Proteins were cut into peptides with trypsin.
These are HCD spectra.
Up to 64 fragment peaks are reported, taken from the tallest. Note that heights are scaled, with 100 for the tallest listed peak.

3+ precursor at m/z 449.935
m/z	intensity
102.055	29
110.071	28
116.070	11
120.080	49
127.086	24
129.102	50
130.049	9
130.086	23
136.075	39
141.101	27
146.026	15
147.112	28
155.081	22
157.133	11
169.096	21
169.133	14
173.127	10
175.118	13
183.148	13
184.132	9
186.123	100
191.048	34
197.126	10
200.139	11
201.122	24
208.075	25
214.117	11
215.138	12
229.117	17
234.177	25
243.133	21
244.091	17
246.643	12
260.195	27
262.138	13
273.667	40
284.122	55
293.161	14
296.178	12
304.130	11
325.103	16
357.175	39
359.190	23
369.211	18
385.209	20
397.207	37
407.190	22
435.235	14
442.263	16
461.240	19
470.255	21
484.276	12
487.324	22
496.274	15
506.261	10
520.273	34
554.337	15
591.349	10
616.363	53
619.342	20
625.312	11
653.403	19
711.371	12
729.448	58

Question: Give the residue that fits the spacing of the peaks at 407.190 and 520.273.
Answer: That is a gap of 113.083, so it matches leucine or isoleucine (L/I) (residue mass 113.084).

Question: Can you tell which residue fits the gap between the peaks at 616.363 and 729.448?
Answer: The gap equals 113.085 and corresponds to leucine or isoleucine (L/I), which has a residue mass of 113.084.

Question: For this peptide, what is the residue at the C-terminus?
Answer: K, lysine.

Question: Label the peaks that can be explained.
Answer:
- immonium E, 102.055
- y1-H2O, 129.102
- y1-NH3, 130.086
- immonium Y, 136.075
- y1, 147.112
- y2, 260.195
- int LEN, 357.175
- b3, 407.190
- int LENI, 470.255
- y4, 487.324
- b4, 520.273
- a5, 591.349
- y5, 616.363
- b5, 619.342
- y6, 729.448

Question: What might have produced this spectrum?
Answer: YKDIVLENIIK
Probability: 99%

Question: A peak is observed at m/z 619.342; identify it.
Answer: The signal at m/z 619.342 corresponds to b5, namely the first 5 residues (YKDIV), charge 1+.

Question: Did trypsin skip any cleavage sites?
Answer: Yes, 1; the enzyme did not cut after K2.